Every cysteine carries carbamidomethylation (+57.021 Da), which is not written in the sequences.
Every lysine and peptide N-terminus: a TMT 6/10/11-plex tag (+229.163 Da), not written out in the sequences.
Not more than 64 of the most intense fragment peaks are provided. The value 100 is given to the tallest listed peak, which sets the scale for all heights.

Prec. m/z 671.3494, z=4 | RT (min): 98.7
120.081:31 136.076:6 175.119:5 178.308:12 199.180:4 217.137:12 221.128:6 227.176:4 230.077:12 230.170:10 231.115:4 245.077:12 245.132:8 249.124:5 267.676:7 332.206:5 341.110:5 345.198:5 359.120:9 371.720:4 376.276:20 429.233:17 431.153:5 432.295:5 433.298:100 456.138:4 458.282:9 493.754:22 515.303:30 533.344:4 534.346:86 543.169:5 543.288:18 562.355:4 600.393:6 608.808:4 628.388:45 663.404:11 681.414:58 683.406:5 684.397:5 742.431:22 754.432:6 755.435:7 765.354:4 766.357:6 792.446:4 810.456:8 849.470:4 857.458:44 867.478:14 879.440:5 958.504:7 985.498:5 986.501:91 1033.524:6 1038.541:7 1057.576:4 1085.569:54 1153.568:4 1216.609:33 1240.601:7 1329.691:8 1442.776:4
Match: DLGINDEVMLLSDGNGEFTGK
Conf.: 99%
Modifications: only the fixed ones
Calculated mass: 2681.3624 Da
Explained intensity: 85%
Backbone bonds with an ion: 19 of 20
Order not fixed by the main ion series: G14-N15
Peak annotations:
  120.081 immonium F
  199.180 int LL-CO
  217.137 int ML-CO
  221.128 int FT-CO
  227.176 int LL
  230.077 int ND
  230.170 cleaved tag
  231.115 int VM
  245.077 int DE
  245.132 int ML
  249.124 int FT
  267.676 y3^2
  332.206 y4-H2O^2
  341.110 int NDE-H2O
  345.198 b1
  359.120 int NDE
  376.276 y1
  429.233 int LLSD
  433.298 y2
  458.282 b2
  515.303 b3
  534.346 y3
  600.393 a4
  628.388 b4
  663.404 y4-H2O
  681.414 y4
  742.431 b5
  792.446 y5-H2O
  810.456 y5
  849.470 y6-H2O
  857.458 b6
  867.478 y6
  958.504 a7
  986.501 b7
  1038.541 y8
  1057.576 a8
  1085.569 b8
  1153.568 y9
  1216.609 b9
  1240.601 y10
  1329.691 b10
  1442.776 b11

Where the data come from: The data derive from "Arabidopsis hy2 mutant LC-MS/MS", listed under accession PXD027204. The sample analysed here came from Arabidopsis thaliana. Sample details: strain: Col-4; material: seedlings; genotype: wild type; medium: half-strength Murashige and Skoog, 1% sucrose, agar; fraction: 5. The digesting enzyme was trypsin. How were the spectra acquired? On Orbitrap Fusion Lumos, using HCD.